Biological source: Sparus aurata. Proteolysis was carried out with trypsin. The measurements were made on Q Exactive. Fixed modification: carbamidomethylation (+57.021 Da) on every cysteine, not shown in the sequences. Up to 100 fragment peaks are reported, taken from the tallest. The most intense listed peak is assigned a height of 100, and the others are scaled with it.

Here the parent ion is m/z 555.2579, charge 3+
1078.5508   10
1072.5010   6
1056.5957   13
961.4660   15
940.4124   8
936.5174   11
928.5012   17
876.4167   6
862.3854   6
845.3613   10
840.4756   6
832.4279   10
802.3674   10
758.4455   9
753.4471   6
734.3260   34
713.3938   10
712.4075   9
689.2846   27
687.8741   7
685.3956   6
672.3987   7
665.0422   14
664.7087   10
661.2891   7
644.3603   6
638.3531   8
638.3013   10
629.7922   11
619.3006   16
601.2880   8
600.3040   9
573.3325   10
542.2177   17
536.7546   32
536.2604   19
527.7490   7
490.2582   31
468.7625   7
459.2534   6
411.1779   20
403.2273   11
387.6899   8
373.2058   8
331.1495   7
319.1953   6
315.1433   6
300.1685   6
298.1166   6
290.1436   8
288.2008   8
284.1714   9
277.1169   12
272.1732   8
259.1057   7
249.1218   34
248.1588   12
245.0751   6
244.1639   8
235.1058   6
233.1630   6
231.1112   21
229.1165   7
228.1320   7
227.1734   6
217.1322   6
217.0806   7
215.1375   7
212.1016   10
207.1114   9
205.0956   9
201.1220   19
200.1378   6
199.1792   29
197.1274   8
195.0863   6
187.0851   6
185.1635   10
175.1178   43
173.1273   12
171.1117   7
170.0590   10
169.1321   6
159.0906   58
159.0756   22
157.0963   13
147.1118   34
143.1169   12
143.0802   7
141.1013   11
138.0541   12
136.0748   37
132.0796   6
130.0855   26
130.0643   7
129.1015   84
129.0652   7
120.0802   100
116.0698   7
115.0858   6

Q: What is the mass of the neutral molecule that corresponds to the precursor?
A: Applying (m/z − 1.00728) × 3 yields 1662.752 Da.

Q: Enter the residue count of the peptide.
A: Its length is 13 residues.

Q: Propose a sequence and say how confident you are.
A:
* CLHMFLQDESIDR	99%

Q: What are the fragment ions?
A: 120.08 = immonium F; 175.12 = y1+; 734.33 = y6+; 490.26 = y4+; 689.28 = b5+; 411.18 = b3+; 542.22 = b4+; 619.30 = y5+; 403.23 = y3+; 802.37 = b6+; 845.36 = y7-NH3+; 290.14 = y2+; 601.29 = y5-H2O+; 661.29 = a5+; 862.39 = y7+

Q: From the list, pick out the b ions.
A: b3, b4, b5 and b6.

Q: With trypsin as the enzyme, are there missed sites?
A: No site was missed.